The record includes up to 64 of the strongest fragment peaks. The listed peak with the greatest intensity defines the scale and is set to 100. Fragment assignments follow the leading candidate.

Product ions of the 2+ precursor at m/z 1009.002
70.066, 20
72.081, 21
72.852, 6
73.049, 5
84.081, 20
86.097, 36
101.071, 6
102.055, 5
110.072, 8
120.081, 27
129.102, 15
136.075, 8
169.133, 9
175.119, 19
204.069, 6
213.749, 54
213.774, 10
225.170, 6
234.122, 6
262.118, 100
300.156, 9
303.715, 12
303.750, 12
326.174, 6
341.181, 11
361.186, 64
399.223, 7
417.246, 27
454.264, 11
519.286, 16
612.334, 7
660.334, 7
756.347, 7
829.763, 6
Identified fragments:
  175.119 y1
  519.286 y5
  262.118 b2
  361.186 b3
  660.334 b6
  234.122 a2
  300.156 int(LGE)
  399.223 int(VLGE)
  70.066 immonium P
  72.081 immonium V
  86.097 immonium L/I
  102.055 immonium E
  120.081 immonium F
Candidate: FNVLGEPVDNAGAVDSSVAR (confidence 0.70)
Precursor neutral mass: 2015.989 Da

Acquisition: Origin (species): Fructobacillus tropaeoli. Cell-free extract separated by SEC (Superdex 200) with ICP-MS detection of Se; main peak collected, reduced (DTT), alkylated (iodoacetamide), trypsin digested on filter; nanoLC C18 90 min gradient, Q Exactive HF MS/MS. Experimental condition: strain: CRL 2034; material: cell-free extract; medium: MRSf; time: 24 h growth; extract: size-exclusion chromatography selenium peak fraction, trypsin digest. Proteins were digested with trypsin. Run on Q Exactive HF, fragmented with HCD.